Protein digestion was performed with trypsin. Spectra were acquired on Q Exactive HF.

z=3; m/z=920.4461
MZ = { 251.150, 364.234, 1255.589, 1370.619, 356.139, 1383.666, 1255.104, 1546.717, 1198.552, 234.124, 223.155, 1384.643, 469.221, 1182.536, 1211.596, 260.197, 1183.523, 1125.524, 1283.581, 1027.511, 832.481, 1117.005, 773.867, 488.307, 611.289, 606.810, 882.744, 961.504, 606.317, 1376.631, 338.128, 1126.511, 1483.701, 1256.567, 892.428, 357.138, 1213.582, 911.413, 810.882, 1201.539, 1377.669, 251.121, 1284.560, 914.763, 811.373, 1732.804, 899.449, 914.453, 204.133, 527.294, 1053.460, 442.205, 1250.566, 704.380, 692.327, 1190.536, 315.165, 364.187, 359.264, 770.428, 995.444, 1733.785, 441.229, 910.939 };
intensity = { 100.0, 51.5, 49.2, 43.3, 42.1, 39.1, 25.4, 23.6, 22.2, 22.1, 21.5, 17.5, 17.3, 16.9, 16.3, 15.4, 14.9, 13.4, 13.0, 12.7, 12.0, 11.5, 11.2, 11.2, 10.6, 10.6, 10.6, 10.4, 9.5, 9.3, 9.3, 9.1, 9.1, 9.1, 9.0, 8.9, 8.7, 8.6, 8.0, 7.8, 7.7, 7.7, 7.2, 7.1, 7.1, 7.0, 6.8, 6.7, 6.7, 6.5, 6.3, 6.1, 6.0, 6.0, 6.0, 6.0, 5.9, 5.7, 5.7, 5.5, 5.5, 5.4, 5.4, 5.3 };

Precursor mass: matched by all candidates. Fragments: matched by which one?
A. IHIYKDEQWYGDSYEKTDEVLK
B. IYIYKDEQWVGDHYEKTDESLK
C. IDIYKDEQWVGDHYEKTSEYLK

Option A: IHIYKDEQWYGDSYEKTDEVLK.

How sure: almost certain, 99%
Fragment ions:
260.197	y2
359.264	y3
488.307	y4
704.380	y6
832.481	y7
961.504	y8
1211.596	y10
606.317	y10²⁺
1383.666	y12
692.327	y12²⁺
1546.717	y13
773.867	y13²⁺
1732.804	y14
995.444	y16²⁺
1117.005	y18²⁺
1198.552	y19²⁺
1255.104	y20²⁺
882.744	y21³⁺
251.150	b2
364.234	b3
527.294	b4
770.428	b6
899.449	b7
1027.511	b8
1213.582	b9
1250.566	b20²⁺
441.229	b7-H2O²⁺
223.155	a2
914.453	precursor-H2O³⁺
914.763	precursor-NH3³⁺